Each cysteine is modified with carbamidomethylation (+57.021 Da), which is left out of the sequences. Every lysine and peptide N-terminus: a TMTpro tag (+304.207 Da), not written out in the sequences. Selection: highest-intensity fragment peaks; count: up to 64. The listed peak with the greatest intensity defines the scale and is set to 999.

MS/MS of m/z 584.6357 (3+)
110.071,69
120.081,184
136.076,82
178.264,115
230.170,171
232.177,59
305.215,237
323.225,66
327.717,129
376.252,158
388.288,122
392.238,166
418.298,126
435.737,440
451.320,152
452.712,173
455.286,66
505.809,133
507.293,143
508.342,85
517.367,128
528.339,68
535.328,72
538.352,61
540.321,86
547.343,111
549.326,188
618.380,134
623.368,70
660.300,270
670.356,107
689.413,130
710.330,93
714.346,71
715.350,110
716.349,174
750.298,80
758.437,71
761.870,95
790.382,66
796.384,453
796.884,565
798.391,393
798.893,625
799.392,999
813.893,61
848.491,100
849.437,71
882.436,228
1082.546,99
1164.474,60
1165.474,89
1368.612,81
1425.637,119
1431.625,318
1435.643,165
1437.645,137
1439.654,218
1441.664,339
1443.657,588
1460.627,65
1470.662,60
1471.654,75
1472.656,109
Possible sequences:
#1 AMYPDYFSK with a sodium ion in place of a proton (+21.982 Da); the site is not settled (tentative, 40%)
Precursor neutral mass: 1750.885 Da
Ion assignments: 451.320 [y1]; 538.352 [y2]; 848.491 [y4]; 1082.546 [y6]; 376.252 [b1]; 507.293 [b2]; 670.356 [b3]; 120.081 [immonium F]; 136.076 [immonium Y]; 305.215 [tag ion]

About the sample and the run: The sample analysed here came from Mus musculus. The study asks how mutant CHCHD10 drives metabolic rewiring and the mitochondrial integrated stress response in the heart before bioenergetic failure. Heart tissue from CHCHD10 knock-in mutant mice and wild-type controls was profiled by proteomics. Sample details: material: heart. Proteins were subjected to digestion with trypsin. Fragmentation: HCD; instrument: Orbitrap Fusion Lumos.